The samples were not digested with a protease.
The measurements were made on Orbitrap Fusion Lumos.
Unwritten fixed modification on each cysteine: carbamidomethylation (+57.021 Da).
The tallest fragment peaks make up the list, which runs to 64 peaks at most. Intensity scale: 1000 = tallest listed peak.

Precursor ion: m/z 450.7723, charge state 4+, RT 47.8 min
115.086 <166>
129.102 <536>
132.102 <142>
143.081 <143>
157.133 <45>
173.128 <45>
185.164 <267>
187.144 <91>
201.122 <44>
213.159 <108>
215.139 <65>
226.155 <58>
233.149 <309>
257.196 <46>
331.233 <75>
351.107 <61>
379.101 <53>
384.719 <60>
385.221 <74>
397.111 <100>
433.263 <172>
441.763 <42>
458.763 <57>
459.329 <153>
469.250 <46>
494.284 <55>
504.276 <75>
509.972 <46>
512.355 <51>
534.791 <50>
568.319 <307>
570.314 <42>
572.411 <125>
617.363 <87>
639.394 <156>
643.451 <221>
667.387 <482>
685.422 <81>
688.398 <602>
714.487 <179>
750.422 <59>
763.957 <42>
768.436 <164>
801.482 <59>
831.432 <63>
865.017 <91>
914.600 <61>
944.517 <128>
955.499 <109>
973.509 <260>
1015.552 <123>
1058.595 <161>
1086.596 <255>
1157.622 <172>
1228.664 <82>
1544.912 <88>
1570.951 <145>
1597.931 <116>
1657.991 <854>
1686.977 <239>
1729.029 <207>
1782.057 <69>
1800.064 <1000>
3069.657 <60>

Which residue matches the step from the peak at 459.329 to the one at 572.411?
The distance between the peaks is 113.082, which fits the residue mass of leucine or isoleucine (L/I), 113.084.

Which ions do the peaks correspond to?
{"y1 +L": 132.102, "y3 +KA": 331.233, "y4 +K": 459.329, "y5 +L": 572.411, "y6 +A": 643.451, "y7 +A": 714.487, "y9 +SL": 914.600, "y15": 1570.951, "y16 +S": 1657.991, "y17 +A": 1729.029, "y17²⁺": 865.017, "b2 +AA": 143.081, "b10": 973.509, "b11 +L": 1086.596, "b12 +A": 1157.622, "b13 +A": 1228.664, "b16 +LKK": 1597.931, "b10-H2O": 955.499, "b11-H2O²⁺": 534.791, "b12-H2O²⁺": 570.314, "a2": 115.086, "a11": 1058.595, "precursor": 1800.064}

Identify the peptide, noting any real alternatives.
AASKERSGVSLAALKKAL (99%)

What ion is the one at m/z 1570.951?
What appears at m/z 1570.951 is y15, namely the last 15 residues (KERSGVSLAALKKAL), charge 1+.